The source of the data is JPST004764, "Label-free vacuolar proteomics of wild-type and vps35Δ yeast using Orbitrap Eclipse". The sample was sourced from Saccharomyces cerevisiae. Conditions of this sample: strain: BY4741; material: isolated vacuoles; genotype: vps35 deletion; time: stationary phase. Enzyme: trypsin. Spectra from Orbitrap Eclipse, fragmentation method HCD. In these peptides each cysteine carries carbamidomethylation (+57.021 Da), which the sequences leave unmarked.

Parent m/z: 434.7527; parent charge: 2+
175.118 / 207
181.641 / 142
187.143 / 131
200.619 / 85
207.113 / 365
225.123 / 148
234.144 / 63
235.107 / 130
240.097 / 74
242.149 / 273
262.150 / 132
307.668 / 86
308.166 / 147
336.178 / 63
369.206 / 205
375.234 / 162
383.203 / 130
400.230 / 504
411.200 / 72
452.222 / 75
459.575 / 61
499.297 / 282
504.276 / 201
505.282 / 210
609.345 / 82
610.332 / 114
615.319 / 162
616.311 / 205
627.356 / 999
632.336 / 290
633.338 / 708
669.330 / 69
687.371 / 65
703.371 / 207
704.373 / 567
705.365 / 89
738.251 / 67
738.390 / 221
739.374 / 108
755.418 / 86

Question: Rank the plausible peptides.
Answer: LQQVPQR (confidence 0.99)

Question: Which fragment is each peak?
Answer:
* 175.118 = y1
* 400.230 = y3
* 499.297 = y4
* 627.356 = y5
* 755.418 = y6
* 242.149 = b2
* 383.203 = y3-NH3
* 610.332 = y5-NH3
* 738.390 = y6-NH3
* 225.123 = b2-NH3
Probable second peptide in the scan: YAQEISR (2+, m/z 433.72): b2 235.107, y2 262.150, y3 375.234, y4 504.276, y5 632.336, y6 703.371